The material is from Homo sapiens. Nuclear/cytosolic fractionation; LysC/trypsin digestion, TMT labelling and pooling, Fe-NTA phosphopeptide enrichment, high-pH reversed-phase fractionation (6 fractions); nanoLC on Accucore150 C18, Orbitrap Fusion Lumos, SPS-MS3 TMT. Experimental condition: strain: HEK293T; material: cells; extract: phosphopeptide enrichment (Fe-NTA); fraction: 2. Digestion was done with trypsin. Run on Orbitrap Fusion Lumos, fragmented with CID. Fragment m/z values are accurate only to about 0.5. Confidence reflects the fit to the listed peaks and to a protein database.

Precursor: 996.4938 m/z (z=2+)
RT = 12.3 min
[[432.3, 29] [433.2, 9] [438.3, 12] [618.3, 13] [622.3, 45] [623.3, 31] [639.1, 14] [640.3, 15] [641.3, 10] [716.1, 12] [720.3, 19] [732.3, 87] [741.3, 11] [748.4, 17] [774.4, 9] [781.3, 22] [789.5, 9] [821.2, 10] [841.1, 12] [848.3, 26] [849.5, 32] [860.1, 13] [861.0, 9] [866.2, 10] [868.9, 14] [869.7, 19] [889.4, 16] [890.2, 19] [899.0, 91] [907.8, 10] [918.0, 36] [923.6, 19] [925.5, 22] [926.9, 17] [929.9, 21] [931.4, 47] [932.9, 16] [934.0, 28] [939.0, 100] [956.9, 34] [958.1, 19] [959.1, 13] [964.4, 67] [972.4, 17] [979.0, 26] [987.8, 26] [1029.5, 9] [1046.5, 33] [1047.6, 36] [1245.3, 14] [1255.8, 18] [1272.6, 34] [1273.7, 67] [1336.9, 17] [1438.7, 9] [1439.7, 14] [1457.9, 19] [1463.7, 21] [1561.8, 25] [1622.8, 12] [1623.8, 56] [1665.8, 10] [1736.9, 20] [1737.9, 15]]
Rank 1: (tmt)-SDGEAK(tmt)PEPSPS(ph)PR
Reliability: likely
Next best: (tmt)-SDGEAK(tmt)PEPS(ph)PSPR (long shot)
From protein: DNA (cytosine-5)-methyltransferase 1 (DNMT1, P26358); Protein positions: 143-156
Labelled peaks, assuming the first:
- y12-H3PO4++, 732.3
- y6-H3PO4+, 622.3
- b8+, 1272.6
- b6+, 1046.5
- y7+, 849.5
- b2+, 432.3
- precursor-H2O++, 987.8
- y12++, 781.3
- y6+, 720.3
- b8-NH3+, 1255.8
- b10-NH3+, 1439.7
- y10-H3PO4++, 639.1
- b4+, 618.3
- b12-H3PO4+, 1622.8
- y4-H3PO4+, 438.3
- b2+ isotope, 433.2
- b10-H2O+, 1438.7
- y13-H3PO4++, 789.5
- b6-NH3+, 1029.5